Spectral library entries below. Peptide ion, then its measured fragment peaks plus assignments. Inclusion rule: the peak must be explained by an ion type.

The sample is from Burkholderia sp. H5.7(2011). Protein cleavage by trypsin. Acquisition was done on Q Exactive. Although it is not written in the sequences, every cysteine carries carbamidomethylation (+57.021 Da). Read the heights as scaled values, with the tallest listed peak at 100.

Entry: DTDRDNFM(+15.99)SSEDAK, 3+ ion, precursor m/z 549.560
120.0813 100 imm F
129.1026 54 y(1)-H2O
130.0863 21 y(1)-NH3
147.1131 31 y(1)
189.0873 29 a(2)
199.0712 4 b(2)-H2O
200.1398 17 y(2)-H2O
217.0822 14 b(2)
218.1503 68 y(2)
332.1110 4 b(3)
333.1774 21 y(3)
424.1704 4 b(7)-NH3^2
444.2108 6 y(4)-H2O
462.2251 11 y(4)
603.2427 14 b(5)
618.2752 7 y(6)-H2O
636.2846 73 y(6)
689.2853 11 a(6)
700.2603 9 b(6)-NH3
717.2804 64 b(6)
783.3236 9 y(7)
847.3276 10 b(7)-NH3
864.3520 35 b(7)
865.3522 35 b(7) M+1
Chance of being right: 99%